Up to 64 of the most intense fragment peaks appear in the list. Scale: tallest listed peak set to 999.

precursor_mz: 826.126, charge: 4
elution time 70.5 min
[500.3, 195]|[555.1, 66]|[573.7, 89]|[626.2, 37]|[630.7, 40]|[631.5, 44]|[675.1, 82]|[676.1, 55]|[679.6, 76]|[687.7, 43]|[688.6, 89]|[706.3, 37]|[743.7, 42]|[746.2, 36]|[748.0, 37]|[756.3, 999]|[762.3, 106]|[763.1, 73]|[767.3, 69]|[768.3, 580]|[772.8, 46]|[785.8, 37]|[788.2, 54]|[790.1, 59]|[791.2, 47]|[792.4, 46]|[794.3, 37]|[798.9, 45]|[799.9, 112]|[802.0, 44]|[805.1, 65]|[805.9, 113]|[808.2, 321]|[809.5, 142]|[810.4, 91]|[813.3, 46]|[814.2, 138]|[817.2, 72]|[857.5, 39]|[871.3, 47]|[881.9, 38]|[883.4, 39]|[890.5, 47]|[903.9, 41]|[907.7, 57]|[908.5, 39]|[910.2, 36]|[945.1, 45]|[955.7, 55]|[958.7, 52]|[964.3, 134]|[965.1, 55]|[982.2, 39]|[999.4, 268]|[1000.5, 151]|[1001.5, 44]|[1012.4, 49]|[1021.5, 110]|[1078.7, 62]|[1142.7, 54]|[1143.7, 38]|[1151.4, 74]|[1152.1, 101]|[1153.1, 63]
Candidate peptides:
* ADN(+0.98)NFNKEQQNAFYEILNM(+15.99)PNLNEEQR picked at isotope +1 (confidence 0.10)
* ADNNFNKEQQ(+0.98)N(+0.98)AFYEILNM(+15.99)PNLNEEQR (confidence 0.05)
* ADNNFNKEQ(+0.98)QN(+0.98)AFYEILNM(+15.99)PNLNEEQR (confidence 0.05)
* ADN(+0.98)NFNKEQQN(+0.98)AFYEILNM(+15.99)PNLNEEQR (confidence 0.05)
* other (confidence 0.75)
Interpreted peaks for the first candidate: 500.3 is y8++, 573.7 is y9++, 675.1 is y5+, 688.6 is b12++, 762.3 is b13++, 808.2 is y13++, 964.3 is b16++, 999.4 is y8+, 1000.5 is y8+ 13C, 1021.5 is b17++

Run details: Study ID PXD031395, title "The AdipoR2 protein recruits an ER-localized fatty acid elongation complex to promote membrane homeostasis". The study's record names Caenorhabditis elegans and Homo sapiens. Sample details: material: whole worms; genotype: HA::PAQR-2 (endogenous tag); extract: anti-HA immunoprecipitate; method: Orbitrap Fusion, CID ion trap. The digesting enzyme was trypsin. These are CID spectra. Fragment m/z values are accurate only to about 0.5.